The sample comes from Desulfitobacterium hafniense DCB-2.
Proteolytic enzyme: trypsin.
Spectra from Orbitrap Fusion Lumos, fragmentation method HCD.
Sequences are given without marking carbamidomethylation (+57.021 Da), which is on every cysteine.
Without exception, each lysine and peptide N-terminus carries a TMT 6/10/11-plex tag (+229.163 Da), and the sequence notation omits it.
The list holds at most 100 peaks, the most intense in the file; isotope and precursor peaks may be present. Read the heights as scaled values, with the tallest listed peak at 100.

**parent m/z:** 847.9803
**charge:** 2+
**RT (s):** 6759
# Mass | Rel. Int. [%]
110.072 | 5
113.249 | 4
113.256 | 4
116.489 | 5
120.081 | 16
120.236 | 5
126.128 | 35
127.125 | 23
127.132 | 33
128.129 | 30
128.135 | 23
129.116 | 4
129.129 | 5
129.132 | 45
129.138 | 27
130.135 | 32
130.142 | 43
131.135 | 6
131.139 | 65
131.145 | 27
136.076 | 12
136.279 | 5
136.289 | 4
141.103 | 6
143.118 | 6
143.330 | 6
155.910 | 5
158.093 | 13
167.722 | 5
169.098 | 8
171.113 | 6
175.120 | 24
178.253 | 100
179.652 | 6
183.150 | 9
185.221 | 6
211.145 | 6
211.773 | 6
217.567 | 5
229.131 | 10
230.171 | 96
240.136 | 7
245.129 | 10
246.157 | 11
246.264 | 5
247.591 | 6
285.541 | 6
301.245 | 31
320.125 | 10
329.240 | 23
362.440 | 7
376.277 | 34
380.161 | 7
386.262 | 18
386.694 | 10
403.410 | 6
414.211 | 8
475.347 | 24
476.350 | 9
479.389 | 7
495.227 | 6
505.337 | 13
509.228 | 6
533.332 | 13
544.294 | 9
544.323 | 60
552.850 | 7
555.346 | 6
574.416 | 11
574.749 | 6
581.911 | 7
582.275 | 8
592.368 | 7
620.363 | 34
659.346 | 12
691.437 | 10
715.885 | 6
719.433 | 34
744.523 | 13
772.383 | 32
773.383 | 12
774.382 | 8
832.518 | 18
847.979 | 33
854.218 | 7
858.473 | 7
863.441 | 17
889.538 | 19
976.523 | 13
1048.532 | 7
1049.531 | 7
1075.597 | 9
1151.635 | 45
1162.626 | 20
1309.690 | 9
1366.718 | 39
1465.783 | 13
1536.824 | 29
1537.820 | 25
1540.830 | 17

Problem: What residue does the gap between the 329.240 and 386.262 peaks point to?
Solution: With a residue mass of 57.021, glycine (G) matches the gap of 57.022.

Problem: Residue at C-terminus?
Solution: R, arginine.

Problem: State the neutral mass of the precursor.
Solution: Mass (neutral) 1693.946 Da, computed as (m/z − 1.00728) × 2.

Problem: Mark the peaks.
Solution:
- Imm-F, 120.081
- reporter, 126.128
- reporter, 127.125
- reporter, 127.132
- reporter, 128.129
- reporter, 128.135
- reporter, 129.129
- reporter, 129.132
- reporter, 129.138
- reporter, 130.135
- reporter, 130.142
- reporter, 131.135
- reporter, 131.139
- reporter, 131.145
- int IG-28, 143.118
- y1-17, 158.093
- int IG, 171.113
- y1, 175.120
- y2-17, 229.131
- cleaved tag, 230.171
- y2, 246.157
- a1, 301.245
- int GFD, 320.125
- b1, 329.240
- b2, 386.262
- y4-17, 414.211
- a3, 505.337
- b3, 533.332
- y5, 544.323
- a4, 592.368
- b4, 620.363
- y6, 659.346
- a5, 691.437
- b5, 719.433
- b6, 832.518
- parent^2, 847.979
- y8, 863.441
- b7, 889.538
- y9, 976.523
- y10, 1075.597
- b9, 1151.635
- y11, 1162.626
- y12, 1309.690
- y13, 1366.718

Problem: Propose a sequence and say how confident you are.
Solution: VGFSVIGFDINAAR - 99%

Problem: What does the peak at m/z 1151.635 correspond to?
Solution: Ion: b9. m/z: 1151.635. Corresponds to the first 9 residues (VGFSVIGFD), charge 1+.

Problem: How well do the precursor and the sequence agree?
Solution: We calculate m/z 847.9750, so the error is +6.3 ppm.